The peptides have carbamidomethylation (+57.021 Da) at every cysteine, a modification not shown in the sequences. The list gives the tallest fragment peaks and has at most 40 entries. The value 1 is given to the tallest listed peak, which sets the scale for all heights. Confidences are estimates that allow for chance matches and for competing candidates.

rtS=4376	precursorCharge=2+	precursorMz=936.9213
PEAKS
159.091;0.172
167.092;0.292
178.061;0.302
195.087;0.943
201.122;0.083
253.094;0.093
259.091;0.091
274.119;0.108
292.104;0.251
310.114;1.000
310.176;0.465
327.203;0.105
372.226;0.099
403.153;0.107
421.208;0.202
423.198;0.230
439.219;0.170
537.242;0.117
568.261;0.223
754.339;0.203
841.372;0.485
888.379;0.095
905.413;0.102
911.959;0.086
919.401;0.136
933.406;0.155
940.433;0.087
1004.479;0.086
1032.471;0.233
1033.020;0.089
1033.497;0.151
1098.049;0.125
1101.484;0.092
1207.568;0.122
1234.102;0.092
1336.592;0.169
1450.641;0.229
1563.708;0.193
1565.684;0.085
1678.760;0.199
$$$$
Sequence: GHDLNED[-18.0106]GLVSWEEYK [probable, 85%]
PTMs: dehydration on D7 | Molecular formula: C83H117N21O29 | Monoisotopic mass: 1871.8326 Da | Error: -2.4 ppm | Source protein: Calumenin (CALU, O43852)
Fragment annotation: b3 (310.114); b2 (195.087); y6 (841.372); y2 (310.176); a2 (167.092); b3-18 (292.104); b10 (1032.471); b4 (423.198); y12 (1450.641); y4 (568.261); y5 (754.339); y3-18 (421.208); y14 (1678.760); immonium W (159.091); y3 (439.219); y11 (1336.592); b9 (933.406); y10 (1207.568); b5 (537.242); internal SW (274.119); a9 (905.413); internal HD (253.094); b11-18 (1101.484); internal EE (259.091); y7 (940.433); a10 (1004.479)

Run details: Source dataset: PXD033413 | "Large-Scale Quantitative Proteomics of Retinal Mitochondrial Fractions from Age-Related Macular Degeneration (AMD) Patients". Sample source (organism): Homo sapiens. Recorded for this sample: material: retinal pigment epithelium, organelle-enriched fraction; clinical group: early AMD (Minnesota Grading System stage 2). The proteins had been digested by trypsin. Note that the instrument was Orbitrap Fusion Lumos.